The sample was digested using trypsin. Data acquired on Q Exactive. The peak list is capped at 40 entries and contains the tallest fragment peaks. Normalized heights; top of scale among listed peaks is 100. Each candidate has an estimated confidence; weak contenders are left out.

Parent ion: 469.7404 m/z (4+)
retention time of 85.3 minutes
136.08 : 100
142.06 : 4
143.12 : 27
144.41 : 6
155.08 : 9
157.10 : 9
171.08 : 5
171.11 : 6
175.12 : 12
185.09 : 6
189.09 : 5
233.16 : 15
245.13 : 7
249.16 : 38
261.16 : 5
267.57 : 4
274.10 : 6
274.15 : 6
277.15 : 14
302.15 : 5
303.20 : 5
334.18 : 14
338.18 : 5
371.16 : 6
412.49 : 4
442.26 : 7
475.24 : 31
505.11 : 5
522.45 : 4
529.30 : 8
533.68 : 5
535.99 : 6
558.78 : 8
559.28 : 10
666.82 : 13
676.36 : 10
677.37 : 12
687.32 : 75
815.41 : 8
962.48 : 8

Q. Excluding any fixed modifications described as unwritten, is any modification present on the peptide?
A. Modifications to report: none.

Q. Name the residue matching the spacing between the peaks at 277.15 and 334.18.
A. Observed 57.03, residue mass 57.02, matched to glycine (G).

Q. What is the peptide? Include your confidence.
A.
* YLGLPSEGPFKPDHYR	99%

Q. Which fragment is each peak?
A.
136.08 imm. Y
143.12 internal LG-CO
155.08 internal GP
157.10 internal PS-CO
171.11 internal LG
175.12 y1
185.09 internal PS
245.13 internal PF
249.16 a2
274.10 internal SEG
277.15 b2
302.15 internal GPF
334.18 b3
338.18 y2
371.16 internal PSEG
475.24 y3
558.78 y9(2+)
559.28 y9(2+) isotope
666.82 y11(2+)
687.32 y5
815.41 y6
962.48 y7

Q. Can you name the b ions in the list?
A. b2 and b3.

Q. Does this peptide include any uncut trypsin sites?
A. Missed sites: 0.

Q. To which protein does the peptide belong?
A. adenosylhomocysteinase (AHCY, A0A671US62), residues 436 to 451.

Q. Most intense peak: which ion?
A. That peak, m/z 136.08, is imm. Y: the immonium ion of tyrosine.